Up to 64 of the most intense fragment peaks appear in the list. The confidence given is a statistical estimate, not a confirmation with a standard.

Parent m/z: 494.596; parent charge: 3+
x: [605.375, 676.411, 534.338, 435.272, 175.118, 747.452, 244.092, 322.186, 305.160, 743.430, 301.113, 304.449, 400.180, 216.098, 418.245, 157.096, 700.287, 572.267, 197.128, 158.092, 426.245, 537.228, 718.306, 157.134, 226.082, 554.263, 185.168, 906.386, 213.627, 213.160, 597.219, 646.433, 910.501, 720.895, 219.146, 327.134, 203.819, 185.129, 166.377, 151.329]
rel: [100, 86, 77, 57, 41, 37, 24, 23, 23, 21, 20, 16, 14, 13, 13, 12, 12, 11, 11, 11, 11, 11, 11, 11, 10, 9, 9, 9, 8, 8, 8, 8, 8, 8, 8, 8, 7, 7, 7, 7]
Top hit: NEGVATYAAAVLFR (almost certain)
Monoisotopic mass: 1480.7674 Da | Share of listed intensity explained: 74% | Bonds covered: 11 of 13 | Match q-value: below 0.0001 | Order not shown by the fragments: N1-E2, A5-T6
Labelled peaks:
mz,ion
157.096,internal GV
158.092,y1-NH3
175.118,y1
213.160,internal VL
216.098,a2
226.082,b2-H2O
244.092,b2
301.113,b3
305.160,y2-NH3
322.186,y2
400.180,b4
418.245,y3-NH3
435.272,y3
534.338,y4
572.267,b6
605.375,y5
676.411,y6
718.306,b7-NH3
747.452,y7

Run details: Taxon: Homo sapiens. Recorded for this sample: material: cells; extract: streptavidin pull-down of biotinylated proteins. The digest was prepared with trypsin. The measurements were made on Q Exactive HF. Fragments with a clear isotope pattern were recalculated as singly charged ions.